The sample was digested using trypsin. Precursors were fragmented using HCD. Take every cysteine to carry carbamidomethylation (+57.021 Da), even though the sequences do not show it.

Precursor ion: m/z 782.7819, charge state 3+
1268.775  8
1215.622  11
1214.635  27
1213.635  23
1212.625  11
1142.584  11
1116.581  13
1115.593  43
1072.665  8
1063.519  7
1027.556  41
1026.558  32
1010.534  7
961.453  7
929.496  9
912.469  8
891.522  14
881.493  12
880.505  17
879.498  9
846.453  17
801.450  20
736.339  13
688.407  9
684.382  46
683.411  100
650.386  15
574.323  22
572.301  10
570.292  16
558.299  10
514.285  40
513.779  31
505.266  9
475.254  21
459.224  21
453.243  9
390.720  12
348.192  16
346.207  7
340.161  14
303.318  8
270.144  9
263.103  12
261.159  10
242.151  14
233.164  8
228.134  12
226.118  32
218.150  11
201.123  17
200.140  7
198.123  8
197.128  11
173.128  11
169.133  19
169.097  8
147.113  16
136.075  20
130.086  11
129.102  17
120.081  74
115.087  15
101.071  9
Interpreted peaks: 101.071 (imm(Q)) | 129.102 (y1-H2O) | 130.086 (y1-NH3) | 147.113 (y1) | 200.140 (y2-H2O) | 201.123 (y2-NH3) | 218.150 (y2) | 558.299 (y11(2+)) | 650.386 (b7) | 846.453 (y8) | 891.522 (b9) | 929.496 (y9-H2O) | 1115.593 (y11)
Rank 1: PLASPALLQVQIPATPTSLETAK
Posterior probability: 85%
PTMs: none
Formula: C106H180N26O33
Calculated monoisotopic mass: 2345.3206 Da
Matched intensity: 17%
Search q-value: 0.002
Observed mass: 2345.324 Da
Termini: one end was not made by the enzyme